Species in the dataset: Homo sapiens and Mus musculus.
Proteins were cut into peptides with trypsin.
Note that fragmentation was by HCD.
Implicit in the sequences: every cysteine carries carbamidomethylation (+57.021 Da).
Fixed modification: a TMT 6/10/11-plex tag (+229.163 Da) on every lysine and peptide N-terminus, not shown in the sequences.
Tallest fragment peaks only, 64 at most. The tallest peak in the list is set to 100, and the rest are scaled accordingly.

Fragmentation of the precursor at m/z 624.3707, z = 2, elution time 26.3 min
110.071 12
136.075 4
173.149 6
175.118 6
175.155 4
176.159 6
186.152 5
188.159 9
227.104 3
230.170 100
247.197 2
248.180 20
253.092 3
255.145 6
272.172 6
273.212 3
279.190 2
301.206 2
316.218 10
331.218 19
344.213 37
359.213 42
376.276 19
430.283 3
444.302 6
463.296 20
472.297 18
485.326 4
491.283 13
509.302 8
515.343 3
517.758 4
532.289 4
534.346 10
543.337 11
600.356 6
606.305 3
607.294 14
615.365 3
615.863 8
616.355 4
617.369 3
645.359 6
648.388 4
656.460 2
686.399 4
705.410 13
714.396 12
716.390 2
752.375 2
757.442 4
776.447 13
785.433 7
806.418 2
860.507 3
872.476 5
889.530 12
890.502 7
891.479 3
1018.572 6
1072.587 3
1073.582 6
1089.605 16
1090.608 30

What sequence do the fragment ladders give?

The neutral mass is 1246.727 Da for the 2+ precursor at m/z 624.3707.

y ladder, read from the C-terminal end, beginning with water plus a proton (19.018):
y1 376.276: +357.258 = K(+229.16)
y3 534.346: +158.070 = tentatively A + S, or G + T, order unknown
y4 648.388: +114.042 = N
y5 705.410: +57.022 = G
y6 776.447: +71.037 = A
y7 889.530: +113.083 = L/I
The whole peptide (MH+) lies 358.20 above the last y ion, matching E with the terminal +229.16

With a proton (1.007) as the starting point, the b ladder from the N-terminus reads:
b1 359.213: +358.206 = E with the terminal +229.16
b2 472.297: +113.084 = L/I
b3 543.337: +71.040 = A
b4 600.356: +57.019 = G
b5 714.396: +114.040 = N
b6 785.433: +71.037 = A
b7 872.476: +87.043 = S
Interval from the last b ion to the full peptide (MH+ less H2O): 357.25 = K(+229.16)

The match is ELAGNASK (calculated mass 1246.729 Da). The masses do not tell L from I, so that choice is not read from the ladders.

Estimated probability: 0.99
Marked peaks: 376.276 (y1), 534.346 (y3), 648.388 (y4), 705.410 (y5), 776.447 (y6), 889.530 (y7), 359.213 (b1), 472.297 (b2), 543.337 (b3), 600.356 (b4), 714.396 (b5), 785.433 (b6), 872.476 (b7), 331.218 (a1), 444.302 (a2), 515.343 (a3), 686.399 (a5), 757.442 (a6), 615.365 (precursor-H2O++), 615.863 (precursor-NH3++), 230.170 (whole tag)